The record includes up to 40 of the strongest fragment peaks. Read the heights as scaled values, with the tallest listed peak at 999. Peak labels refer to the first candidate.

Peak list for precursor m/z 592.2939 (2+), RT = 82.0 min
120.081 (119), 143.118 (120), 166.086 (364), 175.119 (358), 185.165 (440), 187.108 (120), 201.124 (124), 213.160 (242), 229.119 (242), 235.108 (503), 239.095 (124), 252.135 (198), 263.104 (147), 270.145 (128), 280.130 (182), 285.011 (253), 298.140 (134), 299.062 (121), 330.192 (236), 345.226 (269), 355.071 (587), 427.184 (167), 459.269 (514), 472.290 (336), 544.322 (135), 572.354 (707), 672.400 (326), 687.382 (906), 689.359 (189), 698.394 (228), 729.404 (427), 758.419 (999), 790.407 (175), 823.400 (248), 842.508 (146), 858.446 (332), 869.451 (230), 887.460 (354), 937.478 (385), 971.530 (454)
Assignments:
y1	175.119
y3	345.226
y7	689.359
y8	790.407
y9	937.478
immonium F	120.081
Top hit: VM[Oxidation]FTGGTEIGR (90%)
Mods: oxidation on M2
Formula: C50H82N14O17S
Calculated monoisotopic mass: 1182.5703 Da
Error: +2.5 ppm
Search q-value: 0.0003
Organism: Mycobacterium tuberculosis
Neutral mass: 1182.573 Da
Stretches of unproven order: V1-M2, G5-E8, I9-G10
Probably co-isolated: LVLEGQAAVQR, 2+, precursor 592.34. Ions: b2 213.160, y5 544.322, y7 729.404, y8 858.446, y9 971.530

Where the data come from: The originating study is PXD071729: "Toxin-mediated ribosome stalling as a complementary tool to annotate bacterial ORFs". The analysed material came from Mycobacterium tuberculosis H37Rv. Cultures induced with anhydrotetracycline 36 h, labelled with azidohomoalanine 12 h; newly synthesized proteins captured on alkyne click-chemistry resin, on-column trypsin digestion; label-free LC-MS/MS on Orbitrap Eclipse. Proteins were proteolysed with trypsin. What were the spectra measured on? Orbitrap Eclipse.